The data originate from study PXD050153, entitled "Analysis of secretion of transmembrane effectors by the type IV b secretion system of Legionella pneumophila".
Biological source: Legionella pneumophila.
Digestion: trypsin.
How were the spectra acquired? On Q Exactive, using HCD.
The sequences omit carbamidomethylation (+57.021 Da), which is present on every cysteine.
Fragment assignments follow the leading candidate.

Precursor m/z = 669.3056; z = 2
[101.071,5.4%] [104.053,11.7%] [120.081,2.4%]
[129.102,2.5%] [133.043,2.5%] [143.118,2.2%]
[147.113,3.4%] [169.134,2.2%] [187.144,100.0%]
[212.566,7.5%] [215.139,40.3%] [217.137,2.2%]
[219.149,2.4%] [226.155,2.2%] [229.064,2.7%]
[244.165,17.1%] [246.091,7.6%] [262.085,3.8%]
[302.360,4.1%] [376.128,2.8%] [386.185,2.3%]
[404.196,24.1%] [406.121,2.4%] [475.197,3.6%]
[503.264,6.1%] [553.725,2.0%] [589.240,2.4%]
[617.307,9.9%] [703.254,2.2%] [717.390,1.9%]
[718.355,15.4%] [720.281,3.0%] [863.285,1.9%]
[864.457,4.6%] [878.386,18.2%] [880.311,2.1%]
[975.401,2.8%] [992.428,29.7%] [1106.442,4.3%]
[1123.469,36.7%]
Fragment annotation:
- y1, 147.113
- y2, 244.165
- y3, 404.196
- y4, 503.264
- y5, 617.307
- y6, 718.355
- y7, 878.386
- y8, 992.428
- y9, 1123.469
- b2, 215.139
- y1-H2O, 129.102
- y2-H2O, 226.155
- y3-H2O, 386.185
- y8-NH3, 975.401
- y9-NH3, 1106.442
- y9-NH3++, 553.725
- a2, 187.144
- int. MN, 246.091
- int. CT, 262.085
- int. NCT, 376.128
- int. MNC, 406.121
- int. CTNV, 475.197
- imm M, 104.053
- imm C(cam), 133.043
Plausible peptides:
- TIMNCTNVCPK 0.99
Modifications: only the fixed ones
Formula: C53H92N16O18S3
Mass error: +2.2 ppm
Intensity explained: 88%
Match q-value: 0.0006
Measured neutral mass: 1336.597 Da
Order not fixed by the main ion series: T1-I2